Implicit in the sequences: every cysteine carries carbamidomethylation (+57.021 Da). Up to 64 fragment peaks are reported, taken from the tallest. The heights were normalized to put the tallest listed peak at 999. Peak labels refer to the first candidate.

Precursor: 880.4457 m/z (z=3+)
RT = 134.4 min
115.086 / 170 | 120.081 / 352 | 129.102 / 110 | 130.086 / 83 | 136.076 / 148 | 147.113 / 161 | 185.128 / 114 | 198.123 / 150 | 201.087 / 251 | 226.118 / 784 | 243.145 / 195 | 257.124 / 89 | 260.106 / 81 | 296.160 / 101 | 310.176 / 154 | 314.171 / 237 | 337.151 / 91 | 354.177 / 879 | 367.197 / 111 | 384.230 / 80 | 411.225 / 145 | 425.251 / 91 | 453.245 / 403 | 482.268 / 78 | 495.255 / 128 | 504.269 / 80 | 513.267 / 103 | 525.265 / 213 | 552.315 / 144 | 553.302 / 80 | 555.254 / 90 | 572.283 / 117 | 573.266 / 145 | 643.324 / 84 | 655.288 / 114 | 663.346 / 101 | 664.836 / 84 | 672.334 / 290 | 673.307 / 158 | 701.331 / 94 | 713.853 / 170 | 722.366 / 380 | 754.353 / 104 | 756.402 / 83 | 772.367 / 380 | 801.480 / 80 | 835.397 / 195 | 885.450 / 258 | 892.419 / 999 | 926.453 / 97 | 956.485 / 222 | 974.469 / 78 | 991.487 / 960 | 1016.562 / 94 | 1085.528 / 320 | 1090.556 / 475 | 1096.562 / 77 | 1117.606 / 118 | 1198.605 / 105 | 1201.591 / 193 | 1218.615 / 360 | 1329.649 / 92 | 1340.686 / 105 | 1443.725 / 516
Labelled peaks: 120.08 [imm F], 129.10 [y1-H2O+], 130.09 [y1-NH3+], 147.11 [y1+], 504.27 [y4+], 801.48 [y7+], 1016.56 [y9+], 1117.61 [y10+]
Best hit: GPTGVITTTMTDSFLTSQALLEDLK (0.55); alternatively other (0.45)
Measured neutral mass: 2638.315 Da

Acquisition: Sample: Mus musculus. Proteolysis: trypsin. Precursors were fragmented using HCD; instrument: Orbitrap Exploris 480.